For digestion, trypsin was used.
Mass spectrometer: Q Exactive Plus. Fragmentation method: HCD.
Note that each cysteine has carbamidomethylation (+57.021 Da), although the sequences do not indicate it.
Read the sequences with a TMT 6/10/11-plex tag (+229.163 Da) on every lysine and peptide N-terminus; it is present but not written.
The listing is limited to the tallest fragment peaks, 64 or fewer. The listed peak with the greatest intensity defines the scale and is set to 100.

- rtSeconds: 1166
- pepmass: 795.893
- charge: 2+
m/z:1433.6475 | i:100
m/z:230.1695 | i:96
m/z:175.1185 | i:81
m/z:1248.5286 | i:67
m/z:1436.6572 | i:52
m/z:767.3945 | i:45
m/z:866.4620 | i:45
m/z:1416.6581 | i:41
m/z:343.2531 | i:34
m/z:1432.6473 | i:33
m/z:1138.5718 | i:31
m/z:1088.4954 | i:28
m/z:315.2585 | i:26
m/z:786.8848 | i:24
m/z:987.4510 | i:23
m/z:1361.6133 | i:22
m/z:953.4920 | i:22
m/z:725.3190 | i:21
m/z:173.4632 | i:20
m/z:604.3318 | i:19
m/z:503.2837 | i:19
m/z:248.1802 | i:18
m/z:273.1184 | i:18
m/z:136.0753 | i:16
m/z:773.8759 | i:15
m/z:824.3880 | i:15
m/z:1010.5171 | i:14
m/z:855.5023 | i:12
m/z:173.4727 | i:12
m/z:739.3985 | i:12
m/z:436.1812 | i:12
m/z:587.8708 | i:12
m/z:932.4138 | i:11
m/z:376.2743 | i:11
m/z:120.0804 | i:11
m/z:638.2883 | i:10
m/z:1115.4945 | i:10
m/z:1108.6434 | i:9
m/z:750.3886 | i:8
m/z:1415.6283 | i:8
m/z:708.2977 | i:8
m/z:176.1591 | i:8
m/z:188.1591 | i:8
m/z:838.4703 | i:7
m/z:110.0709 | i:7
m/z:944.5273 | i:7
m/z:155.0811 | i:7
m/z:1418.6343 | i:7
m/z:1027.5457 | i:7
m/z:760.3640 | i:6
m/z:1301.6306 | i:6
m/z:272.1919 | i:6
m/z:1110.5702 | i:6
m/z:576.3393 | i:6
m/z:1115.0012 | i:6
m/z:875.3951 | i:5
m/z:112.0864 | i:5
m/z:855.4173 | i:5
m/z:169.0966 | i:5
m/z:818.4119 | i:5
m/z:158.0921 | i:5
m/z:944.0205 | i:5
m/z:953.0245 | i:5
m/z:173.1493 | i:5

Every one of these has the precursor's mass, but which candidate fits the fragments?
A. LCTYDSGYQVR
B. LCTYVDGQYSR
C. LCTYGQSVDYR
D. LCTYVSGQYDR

Choice D, LCTYVSGQYDR.

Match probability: 99%
Assignments: 175.12 (y1), 638.29 (y5), 725.32 (y6), 824.39 (y7), 987.45 (y8), 1088.50 (y9), 1248.53 (y10), 343.25 (b1), 503.28 (b2), 604.33 (b3), 767.39 (b4), 866.46 (b5), 953.49 (b6), 1010.52 (b7), 1138.57 (b8), 1301.63 (b9), 1416.66 (b10), 158.09 (y1-NH3), 273.12 (y2-NH3), 436.18 (y3-NH3), 708.30 (y6-NH3), 315.26 (a1), 576.34 (a3), 739.40 (a4), 838.47 (a5), 786.88 (precursor-H2O^2+), 112.09 (Imm-R-NH3), 136.08 (Imm-Y), 230.17 (whole tag)